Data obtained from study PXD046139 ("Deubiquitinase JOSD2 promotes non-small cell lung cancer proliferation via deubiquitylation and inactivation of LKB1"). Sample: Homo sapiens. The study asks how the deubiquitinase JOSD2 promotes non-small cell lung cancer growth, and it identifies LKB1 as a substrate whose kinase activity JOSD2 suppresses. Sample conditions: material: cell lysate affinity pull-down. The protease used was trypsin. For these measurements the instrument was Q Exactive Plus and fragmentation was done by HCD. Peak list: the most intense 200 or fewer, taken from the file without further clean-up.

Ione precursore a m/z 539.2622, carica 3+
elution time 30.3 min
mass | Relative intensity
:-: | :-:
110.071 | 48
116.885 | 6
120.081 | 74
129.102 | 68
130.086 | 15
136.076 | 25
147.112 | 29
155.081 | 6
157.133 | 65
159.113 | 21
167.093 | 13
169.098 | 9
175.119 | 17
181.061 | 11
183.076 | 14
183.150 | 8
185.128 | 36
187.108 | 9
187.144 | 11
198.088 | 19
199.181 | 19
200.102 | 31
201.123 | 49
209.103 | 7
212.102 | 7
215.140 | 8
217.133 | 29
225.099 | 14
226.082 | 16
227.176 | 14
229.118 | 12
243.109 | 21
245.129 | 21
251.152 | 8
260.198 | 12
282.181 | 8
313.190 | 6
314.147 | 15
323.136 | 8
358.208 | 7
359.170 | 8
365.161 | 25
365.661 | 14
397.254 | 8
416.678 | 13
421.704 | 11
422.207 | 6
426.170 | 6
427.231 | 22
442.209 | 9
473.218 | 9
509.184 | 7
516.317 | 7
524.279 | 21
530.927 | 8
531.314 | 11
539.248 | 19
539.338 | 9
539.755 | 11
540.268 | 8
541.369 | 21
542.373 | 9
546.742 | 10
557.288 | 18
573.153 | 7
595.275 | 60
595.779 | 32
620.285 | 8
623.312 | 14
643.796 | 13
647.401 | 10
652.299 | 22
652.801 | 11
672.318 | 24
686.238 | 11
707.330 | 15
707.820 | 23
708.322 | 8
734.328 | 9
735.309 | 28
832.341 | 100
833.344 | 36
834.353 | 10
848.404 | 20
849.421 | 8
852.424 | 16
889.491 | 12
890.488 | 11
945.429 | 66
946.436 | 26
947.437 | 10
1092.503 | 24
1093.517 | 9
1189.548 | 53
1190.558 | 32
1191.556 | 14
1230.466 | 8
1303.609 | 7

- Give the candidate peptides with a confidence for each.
  LAQNPFIC(cam)DC(cam)HLK
Assignment confidence: 0.99
Next best: none

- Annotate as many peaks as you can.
  y1 147.112
y2 260.198
y3 397.254
y4 557.288
y5 672.318
y6 832.341
y6++ 416.678
y7 945.429
y7++ 473.218
y8 1092.503
y8++ 546.742
y9 1189.548
y9++ 595.275
y10 1303.609
y10++ 652.299
b2 185.128
b3 313.190
b4 427.231
b5 524.279
y1-H2O 129.102
y1-NH3 130.086
y10-NH3++ 643.796
y11-H2O++ 707.330
y11-NH3++ 707.820
a2 157.133
int AQ 200.102
int NP 212.102
int PF-CO 217.133
int QN 243.109
int PF 245.129
int HL 251.152
int AQN 314.147
int NPF 359.170
int C(cam)DC(cam)H 573.153
imm. H 110.071
imm. F 120.081
y9++ M+1 595.779
y10++ M+1 652.801
y11-NH3++ M+1 708.322
y6 M+1 833.344
y6 M+2 834.353
y7 M+1 946.436
y7 M+2 947.437
y9 M+1 1190.558
y9 M+2 1191.556

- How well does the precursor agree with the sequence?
  That is an error of +0.1 ppm, since the calculated m/z is 539.2622.